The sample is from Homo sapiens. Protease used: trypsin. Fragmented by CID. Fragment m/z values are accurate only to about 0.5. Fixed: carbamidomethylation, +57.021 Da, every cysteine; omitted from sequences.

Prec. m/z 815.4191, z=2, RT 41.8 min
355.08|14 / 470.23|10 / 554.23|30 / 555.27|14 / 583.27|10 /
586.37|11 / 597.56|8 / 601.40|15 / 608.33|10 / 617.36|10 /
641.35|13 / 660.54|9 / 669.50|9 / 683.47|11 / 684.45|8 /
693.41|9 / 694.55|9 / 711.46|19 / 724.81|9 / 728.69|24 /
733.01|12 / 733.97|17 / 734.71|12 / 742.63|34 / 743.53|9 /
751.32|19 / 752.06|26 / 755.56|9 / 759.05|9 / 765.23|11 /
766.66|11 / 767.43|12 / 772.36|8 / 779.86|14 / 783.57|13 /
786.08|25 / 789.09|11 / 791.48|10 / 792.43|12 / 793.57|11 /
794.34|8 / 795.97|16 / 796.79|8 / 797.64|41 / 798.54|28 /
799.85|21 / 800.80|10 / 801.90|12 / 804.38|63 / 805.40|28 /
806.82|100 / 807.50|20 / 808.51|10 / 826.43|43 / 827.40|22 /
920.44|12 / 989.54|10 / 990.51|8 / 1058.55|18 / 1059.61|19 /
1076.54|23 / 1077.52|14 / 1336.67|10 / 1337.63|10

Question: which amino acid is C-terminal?
Lysine, written K.

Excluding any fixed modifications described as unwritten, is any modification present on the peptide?
The answer is no.

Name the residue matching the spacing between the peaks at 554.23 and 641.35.
The difference is 87.12, which corresponds to serine (S), residue mass 87.03.

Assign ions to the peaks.
m/z 554.23: y4
m/z 641.35: y5 +S
m/z 804.38: y6 +Y
m/z 470.23: b4
m/z 583.27: b5 +I
m/z 711.46: b6 +K
m/z 826.43: b7 +D
m/z 989.54: b8 +Y
m/z 1076.54: b9 +S
m/z 1336.67: b11 +PY
m/z 742.63: b12++ +F
m/z 693.41: b6-H2O
m/z 1058.55: b9-H2O
m/z 806.82: precursor-H2O++
m/z 805.40: y6 isotope
m/z 827.40: b7 isotope
m/z 990.51: b8 isotope
m/z 1077.52: b9 isotope
m/z 1337.63: b11 isotope

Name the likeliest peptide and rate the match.
#1 RPSEIKDYSPYFK (0.99)